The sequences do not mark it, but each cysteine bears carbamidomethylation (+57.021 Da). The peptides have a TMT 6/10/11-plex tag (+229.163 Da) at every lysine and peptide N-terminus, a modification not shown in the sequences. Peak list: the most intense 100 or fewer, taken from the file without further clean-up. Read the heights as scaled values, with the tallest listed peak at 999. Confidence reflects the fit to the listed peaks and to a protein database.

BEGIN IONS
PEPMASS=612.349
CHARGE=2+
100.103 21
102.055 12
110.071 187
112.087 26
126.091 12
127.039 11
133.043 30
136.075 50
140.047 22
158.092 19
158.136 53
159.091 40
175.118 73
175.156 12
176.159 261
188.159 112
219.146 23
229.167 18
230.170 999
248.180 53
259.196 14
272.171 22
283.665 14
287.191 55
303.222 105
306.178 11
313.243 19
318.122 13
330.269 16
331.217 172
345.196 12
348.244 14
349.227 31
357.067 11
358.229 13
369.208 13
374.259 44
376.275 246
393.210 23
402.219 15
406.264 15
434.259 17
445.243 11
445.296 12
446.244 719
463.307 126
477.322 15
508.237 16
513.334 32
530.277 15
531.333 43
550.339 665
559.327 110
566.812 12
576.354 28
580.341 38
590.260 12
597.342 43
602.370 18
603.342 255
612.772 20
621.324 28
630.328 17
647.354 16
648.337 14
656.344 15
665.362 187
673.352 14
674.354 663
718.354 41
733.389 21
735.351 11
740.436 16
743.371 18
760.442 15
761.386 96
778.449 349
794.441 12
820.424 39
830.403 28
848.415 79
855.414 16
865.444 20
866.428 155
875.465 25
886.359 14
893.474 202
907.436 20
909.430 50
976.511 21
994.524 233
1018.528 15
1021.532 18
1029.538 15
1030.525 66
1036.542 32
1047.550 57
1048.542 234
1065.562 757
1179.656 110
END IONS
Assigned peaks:
376.275	y1
463.307	y2
550.339	y3
665.362	y4
778.449	y5
893.474	y6
331.217	b1
446.244	b2
559.327	b3
674.354	b4
761.386	b5
848.415	b6
445.296	y2-18
647.354	y4-18
648.337	y4-17
760.442	y5-18
875.465	y6-18
656.344	b4-18
743.371	b5-18
830.403	b6-18
303.222	a1
531.333	a3
733.389	a5
820.424	a6
603.342	precursor-18^2
230.170	whole tag
First choice: TDLDSSK (confidence 0.99)
Theoretical neutral mass: 1222.6811 Da; Protein: Mitochondrial creatine kinase (NEMVEDRAFT_v1g88035, A7RNR3); Protein positions: 141-147; Neutral mass: 1222.683 Da; Stretches of unproven order: none

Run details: Biological source: Nematostella vectensis. Recorded for this sample: material: decellularized mesoglea (extracellular matrix). Protease for the digest: trypsin. MS/MS acquired on Q Exactive.